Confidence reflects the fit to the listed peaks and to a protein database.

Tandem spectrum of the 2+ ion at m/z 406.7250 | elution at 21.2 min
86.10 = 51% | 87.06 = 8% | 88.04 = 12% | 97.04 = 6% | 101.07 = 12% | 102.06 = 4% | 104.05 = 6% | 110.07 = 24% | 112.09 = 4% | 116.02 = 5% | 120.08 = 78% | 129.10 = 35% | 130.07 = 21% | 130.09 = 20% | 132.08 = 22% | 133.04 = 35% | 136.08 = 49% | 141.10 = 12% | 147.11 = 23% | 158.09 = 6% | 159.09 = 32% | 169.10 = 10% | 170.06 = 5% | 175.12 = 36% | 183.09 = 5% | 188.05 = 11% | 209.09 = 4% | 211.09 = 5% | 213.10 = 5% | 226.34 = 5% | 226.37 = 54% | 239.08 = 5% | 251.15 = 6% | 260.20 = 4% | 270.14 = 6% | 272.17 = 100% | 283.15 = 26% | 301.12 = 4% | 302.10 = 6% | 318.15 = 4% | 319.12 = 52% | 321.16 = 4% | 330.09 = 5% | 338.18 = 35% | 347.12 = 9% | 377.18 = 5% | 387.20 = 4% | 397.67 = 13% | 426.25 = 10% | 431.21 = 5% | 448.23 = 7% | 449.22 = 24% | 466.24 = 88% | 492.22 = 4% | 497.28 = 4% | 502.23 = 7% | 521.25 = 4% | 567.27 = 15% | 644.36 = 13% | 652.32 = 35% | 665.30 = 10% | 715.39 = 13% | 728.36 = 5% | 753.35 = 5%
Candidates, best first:
#1 PAFAPGPR (confidence 0.99)
Mods: none
Formula: C38H57N11O9
Error: +1.7 ppm
Explained intensity: 33%
Backbone bonds with an ion: 6 of 7
From protein: Protein FAM83H (FAM83H, Q6ZRV2)
Position in protein: 525-532
Measured neutral mass: 811.435 Da
Specificity: one end was not made by the enzyme
Peak assignments:
immonium R-NH3	112.09
immonium F	120.08
a2	141.10
y1-NH3	158.09
b2	169.10
y1	175.12
y2	272.17
y4	426.25
b5-H2O	466.24
y5	497.28
y6	644.36
y7	715.39

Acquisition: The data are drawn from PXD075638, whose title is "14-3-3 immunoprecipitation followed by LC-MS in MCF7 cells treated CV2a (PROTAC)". Organism of origin: Homo sapiens. The sample: strain: MCF7; material: cells; extract: pan-14-3-3 immunoprecipitation. Enzyme: trypsin. Acquisition: HCD on Orbitrap Exploris 480.